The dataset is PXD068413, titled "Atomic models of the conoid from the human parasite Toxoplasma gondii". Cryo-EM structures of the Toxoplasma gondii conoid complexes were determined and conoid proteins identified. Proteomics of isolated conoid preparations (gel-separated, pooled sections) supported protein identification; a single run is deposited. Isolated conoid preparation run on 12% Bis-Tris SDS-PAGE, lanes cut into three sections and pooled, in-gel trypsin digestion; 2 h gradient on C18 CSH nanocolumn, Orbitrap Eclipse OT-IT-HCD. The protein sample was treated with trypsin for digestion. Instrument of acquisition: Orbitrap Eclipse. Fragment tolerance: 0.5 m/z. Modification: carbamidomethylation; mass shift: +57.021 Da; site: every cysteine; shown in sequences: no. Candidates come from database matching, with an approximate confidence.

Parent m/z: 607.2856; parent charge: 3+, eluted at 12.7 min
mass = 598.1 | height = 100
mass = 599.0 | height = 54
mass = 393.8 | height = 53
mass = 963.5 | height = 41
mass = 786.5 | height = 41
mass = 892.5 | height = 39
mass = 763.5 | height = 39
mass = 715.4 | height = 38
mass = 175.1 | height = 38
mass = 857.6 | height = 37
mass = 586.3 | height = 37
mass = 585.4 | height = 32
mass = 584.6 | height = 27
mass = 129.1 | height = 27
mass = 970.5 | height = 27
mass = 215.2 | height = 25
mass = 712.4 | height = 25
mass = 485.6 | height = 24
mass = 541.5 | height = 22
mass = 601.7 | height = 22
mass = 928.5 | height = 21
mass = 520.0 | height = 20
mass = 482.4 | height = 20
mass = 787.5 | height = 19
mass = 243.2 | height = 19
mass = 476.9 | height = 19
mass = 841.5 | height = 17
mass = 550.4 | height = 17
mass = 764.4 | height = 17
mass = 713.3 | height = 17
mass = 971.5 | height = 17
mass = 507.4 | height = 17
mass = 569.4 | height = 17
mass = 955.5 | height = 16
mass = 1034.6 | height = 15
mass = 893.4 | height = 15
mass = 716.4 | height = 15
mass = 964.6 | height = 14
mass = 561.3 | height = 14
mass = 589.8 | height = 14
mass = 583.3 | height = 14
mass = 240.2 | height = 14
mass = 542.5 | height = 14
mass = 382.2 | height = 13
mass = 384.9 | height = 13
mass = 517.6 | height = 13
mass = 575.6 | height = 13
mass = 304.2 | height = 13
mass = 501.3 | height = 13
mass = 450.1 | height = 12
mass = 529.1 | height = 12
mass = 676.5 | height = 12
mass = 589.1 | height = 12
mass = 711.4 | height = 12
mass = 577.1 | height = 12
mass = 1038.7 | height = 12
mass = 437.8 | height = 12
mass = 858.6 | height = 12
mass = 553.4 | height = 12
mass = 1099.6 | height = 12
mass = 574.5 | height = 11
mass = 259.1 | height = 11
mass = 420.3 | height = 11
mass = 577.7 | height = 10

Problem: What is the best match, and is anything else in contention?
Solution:
1) TREAGAEAAAESDKEER, probability 99%

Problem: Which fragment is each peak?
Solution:
y1: 175.1
y2: 304.2
y4: 561.3
y5: 676.5
y6: 763.5
y6 2+: 382.2
y7: 892.5
y8: 963.5
y8 2+: 482.4
y9: 1034.6
y10 2+: 553.4
b6: 586.3
b7: 715.4
b8: 786.5
b8 2+: 393.8
b9: 857.6
b10: 928.5
b6-NH3: 569.4
b8-H2O 2+: 384.9
b9-H2O 2+: 420.3
parent-H2O 3+: 601.7
b7 iso1: 716.4
y6 iso1: 764.4
b8 iso1: 787.5
b9 iso1: 858.6
y7 iso1: 893.4
y8 iso1: 964.6

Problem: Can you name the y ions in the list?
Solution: y1, y2, y4, y5, y6, y7, y8, y9 and y10.

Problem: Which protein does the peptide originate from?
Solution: Uncharacterized protein (TGME49_257300, S8GBP5), residues 118 to 134.

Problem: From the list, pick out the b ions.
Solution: b6, b7, b8, b9 and b10.

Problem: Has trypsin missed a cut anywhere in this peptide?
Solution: 2 skipped, after R2 and K14.